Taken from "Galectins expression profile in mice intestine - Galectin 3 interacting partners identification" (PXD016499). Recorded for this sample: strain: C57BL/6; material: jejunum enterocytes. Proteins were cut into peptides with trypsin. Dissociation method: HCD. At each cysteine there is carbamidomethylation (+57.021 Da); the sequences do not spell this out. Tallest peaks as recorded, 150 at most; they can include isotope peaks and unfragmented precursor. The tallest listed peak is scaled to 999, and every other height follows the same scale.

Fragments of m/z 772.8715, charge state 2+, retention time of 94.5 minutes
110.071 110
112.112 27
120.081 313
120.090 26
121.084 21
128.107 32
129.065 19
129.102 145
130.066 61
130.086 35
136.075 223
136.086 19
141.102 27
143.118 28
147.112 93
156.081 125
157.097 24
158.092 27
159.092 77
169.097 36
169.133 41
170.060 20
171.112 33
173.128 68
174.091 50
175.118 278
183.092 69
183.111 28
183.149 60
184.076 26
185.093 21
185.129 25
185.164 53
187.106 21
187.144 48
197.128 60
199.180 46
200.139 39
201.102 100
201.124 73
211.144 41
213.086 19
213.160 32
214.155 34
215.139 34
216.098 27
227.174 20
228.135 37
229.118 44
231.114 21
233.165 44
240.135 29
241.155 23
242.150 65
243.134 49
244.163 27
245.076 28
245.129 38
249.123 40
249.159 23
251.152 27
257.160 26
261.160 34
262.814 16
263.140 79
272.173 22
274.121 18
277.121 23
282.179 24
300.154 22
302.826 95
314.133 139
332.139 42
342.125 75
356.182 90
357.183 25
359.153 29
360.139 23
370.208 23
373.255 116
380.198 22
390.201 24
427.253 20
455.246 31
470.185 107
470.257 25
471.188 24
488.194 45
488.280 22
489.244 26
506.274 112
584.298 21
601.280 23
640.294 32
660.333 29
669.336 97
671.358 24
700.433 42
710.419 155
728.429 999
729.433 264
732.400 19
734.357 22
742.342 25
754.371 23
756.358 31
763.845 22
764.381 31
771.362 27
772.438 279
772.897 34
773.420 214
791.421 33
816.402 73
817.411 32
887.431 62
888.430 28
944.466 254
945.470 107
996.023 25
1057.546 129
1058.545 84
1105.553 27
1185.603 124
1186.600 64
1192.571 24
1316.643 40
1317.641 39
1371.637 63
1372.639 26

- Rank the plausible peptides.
  (+42.01)-WMQLGAFYPFSR, 90%

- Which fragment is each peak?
  120.081 immonium F, 121.084 immonium F 13C, 136.075 immonium Y, 158.092 y1-NH3, 159.092 immonium W, 175.118 y1, 201.102 a1, 242.150 int(LGA), 332.139 a2, 342.125 b2-H2O, 360.139 b2, 370.208 int(QLGA), 470.185 b3-H2O, 471.188 b3-H2O 13C, 488.194 b3, 489.244 y4-NH3, 506.274 y4, 584.298 y10-H2O^2+, 601.280 b4, 640.294 b5-H2O, 669.336 y5, 816.402 y6, 817.411 y6 13C, 887.431 y7, 888.430 y7 13C, 944.466 y8, 945.470 y8 13C, 1057.546 y9, 1058.545 y9 13C, 1185.603 y10, 1186.600 y10 13C, 1316.643 y11, 1317.641 y11 13C